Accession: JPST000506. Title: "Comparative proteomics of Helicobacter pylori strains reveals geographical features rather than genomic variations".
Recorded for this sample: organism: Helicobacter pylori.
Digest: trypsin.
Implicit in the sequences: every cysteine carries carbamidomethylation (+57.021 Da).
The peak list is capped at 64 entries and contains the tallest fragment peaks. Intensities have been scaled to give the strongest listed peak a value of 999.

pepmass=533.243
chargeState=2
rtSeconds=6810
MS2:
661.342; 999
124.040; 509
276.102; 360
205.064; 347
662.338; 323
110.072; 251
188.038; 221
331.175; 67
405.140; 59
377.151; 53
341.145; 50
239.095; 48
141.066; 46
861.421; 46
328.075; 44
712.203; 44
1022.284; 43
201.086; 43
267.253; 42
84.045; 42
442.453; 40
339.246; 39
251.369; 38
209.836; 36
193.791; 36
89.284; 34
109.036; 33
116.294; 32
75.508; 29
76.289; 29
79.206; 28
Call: GM(ox)AEPGFNAR, fairly high, 90%
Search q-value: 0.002
Precursor neutral mass: 1064.471 Da
Order taken from the database: G1-M2, P5-R10
Marked peaks: 84.05: imm E-H2O | 141.07: b2-CH4SO | 201.09: internal-AE | 205.06: b2 | 276.10: b3 | 331.18: y6++ | 341.15: b4-CH4SO | 377.15: a4 | 405.14: b4 | 661.34: y6 | 861.42: y8